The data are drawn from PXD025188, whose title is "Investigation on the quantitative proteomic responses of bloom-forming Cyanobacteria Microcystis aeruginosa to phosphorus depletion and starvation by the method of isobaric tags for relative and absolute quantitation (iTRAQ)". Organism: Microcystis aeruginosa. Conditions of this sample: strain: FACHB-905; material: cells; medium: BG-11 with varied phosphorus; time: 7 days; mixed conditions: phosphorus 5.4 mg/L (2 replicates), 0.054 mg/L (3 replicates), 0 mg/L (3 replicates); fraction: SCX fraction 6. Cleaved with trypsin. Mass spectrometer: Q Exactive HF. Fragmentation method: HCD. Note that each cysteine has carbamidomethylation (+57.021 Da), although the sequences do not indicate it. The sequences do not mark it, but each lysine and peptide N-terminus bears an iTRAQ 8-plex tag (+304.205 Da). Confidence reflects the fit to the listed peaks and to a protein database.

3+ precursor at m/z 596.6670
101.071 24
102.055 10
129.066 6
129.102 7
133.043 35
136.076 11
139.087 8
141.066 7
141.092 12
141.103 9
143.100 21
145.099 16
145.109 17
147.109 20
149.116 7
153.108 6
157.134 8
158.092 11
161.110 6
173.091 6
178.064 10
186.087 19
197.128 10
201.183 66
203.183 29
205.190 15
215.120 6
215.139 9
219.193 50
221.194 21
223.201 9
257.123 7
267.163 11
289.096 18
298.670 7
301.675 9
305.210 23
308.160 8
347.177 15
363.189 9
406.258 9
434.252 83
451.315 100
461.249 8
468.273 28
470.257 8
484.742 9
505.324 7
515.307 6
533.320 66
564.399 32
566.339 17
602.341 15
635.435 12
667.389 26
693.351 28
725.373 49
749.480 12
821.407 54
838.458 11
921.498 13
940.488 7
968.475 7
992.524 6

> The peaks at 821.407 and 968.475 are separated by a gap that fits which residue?
They sit 147.068 apart, and that matches phenylalanine (F) (residue mass 147.068).

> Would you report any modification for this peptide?
No, none to report.

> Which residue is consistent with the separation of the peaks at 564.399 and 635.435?
The interval measures 71.036 and matches alanine (A), residue mass 71.037.

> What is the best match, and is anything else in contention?
EVCQFANALK
ID confidence: firm, 99%

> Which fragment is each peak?
101.071	imm Q
102.055	imm E
133.043	imm C(cam)
257.123	internal ANA
305.210	whole tag
406.258	a1
434.252	b1
451.315	y1
505.324	a2
515.307	b2-H2O
533.320	b2
564.399	y2
635.435	y3
693.351	b3
749.480	y4
821.407	b4
968.475	b5

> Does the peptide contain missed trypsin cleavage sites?
None were missed.